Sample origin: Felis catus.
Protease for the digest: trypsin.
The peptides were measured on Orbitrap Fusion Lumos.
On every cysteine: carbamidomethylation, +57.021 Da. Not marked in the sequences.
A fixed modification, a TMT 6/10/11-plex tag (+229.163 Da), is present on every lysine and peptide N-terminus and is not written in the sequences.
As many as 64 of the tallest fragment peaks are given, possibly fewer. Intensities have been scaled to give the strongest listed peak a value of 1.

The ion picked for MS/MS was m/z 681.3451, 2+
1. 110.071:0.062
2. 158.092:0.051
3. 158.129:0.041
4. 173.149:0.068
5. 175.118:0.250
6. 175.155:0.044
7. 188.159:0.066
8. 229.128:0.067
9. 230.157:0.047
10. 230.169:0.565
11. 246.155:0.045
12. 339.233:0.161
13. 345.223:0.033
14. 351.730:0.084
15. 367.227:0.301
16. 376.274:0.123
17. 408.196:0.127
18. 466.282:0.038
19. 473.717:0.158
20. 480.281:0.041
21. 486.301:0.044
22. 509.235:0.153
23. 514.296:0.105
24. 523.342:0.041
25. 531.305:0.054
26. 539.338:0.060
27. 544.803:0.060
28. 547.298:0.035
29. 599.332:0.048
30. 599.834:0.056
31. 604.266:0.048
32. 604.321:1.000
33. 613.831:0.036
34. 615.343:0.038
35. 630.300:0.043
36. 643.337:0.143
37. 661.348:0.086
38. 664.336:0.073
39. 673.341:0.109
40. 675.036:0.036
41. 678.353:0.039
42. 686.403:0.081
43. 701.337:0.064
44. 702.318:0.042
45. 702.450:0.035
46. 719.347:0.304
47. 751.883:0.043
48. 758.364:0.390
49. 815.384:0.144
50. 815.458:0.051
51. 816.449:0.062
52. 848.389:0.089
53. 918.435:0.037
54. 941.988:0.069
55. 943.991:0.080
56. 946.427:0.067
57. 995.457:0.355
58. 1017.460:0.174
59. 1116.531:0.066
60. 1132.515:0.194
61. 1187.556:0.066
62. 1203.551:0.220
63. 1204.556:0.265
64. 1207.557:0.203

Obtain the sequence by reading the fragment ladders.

The precursor has m/z 681.3451 and charge 2+, which gives a neutral mass of 1360.676 Da.

The y ladder begins at 19.018 (water plus a proton) and is read from the C-terminus:
y1 175.118: +156.100 = R
y2 246.155: +71.037 = A
y3 345.223: +99.068 = V
y5 547.298: +202.075 = a gap that may be A + M, or D + S (this step gives no order)
y6 604.321: +57.023 = G
y7 719.347: +115.026 = a gap consistent with D
y8 848.389: +129.042 = E
y9 995.457: +147.068 = F
What is left from the last y ion to MH+: 366.23 = H with the terminal +229.16

b ions read from the N-terminal end; the starting point is a proton (1.007):
b1 367.227: +366.220 = H with the terminal +229.16
b2 514.296: +147.069 = F
b3 643.337: +129.041 = E
b4 758.364: +115.027 = a gap consistent with D
b5 815.384: +57.020 = G
b6 946.427: +131.043 = M
b7 1017.460: +71.033 = A
b8 1116.531: +99.071 = V
b9 1187.556: +71.025 = A
Last b ion to MH+ minus water: 156.12 = R

The steps fix HFE{115.027}GMAVAR, where a mass stands for residues that they leave open.

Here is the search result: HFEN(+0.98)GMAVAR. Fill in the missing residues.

115.027: N(+0.98), 115.027 by calculation
The whole peptide comes to 1360.676 Da, against 1360.676 measured.

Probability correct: 99%
Fragment ions: {"y1": 175.118, "y2": 246.155, "y3": 345.223, "y5": 547.298, "y6": 604.321, "y7": 719.347, "y8": 848.389, "y9": 995.457, "b1": 367.227, "b2": 514.296, "b3": 643.337, "b4": 758.364, "b5": 815.384, "b5^2": 408.196, "b6": 946.427, "b6^2": 473.717, "b7": 1017.460, "b7^2": 509.235, "b8": 1116.531, "b9": 1187.556, "y1-NH3": 158.092, "y2-NH3": 229.128, "y7-NH3": 702.318, "a1": 339.233, "a2": 486.301, "a3": 615.343, "a6": 918.435, "Imm-H": 110.071, "intact tag": 230.169}